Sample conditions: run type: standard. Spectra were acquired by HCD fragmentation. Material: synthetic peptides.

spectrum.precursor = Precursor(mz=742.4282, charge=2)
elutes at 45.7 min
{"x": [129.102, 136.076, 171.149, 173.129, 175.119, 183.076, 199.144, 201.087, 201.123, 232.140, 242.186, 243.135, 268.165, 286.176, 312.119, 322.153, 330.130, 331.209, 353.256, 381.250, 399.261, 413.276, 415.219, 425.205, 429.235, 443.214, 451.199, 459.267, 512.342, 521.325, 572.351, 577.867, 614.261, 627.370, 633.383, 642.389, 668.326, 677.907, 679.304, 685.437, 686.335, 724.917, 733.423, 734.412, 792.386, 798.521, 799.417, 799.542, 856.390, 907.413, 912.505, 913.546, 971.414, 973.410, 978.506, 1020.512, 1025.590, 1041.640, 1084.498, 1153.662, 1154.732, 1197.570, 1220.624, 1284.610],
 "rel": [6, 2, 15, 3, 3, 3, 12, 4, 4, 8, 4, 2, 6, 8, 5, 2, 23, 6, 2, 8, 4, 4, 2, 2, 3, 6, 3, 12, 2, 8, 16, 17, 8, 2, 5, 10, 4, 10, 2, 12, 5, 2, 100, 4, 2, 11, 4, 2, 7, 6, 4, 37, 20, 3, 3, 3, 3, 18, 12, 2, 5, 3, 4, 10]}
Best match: EAELKDLLLQVGR, 0.99
Elemental formula: C65H114N18O21
Backbone bonds with an ion: 12 of 12
Labelled peaks:
733.423 parent-H2O++
913.546 y8
330.130 b3
1041.640 y9
577.867 y10++
572.351 y5
685.437 y6
459.267 y4
798.521 y7
677.907 y12++
642.389 y11++
521.325 y9++
232.140 y2
443.214 b4
331.209 y3
686.335 b6
312.119 b3-H2O
1154.732 y10
633.383 y11-H2O++
799.417 b7
912.505 b8
242.186 int(LK)
668.326 b6-H2O
201.087 b2
1025.590 b9
175.119 y1
183.076 b2-H2O
243.135 int(EL)
425.205 b4-H2O
415.219 a4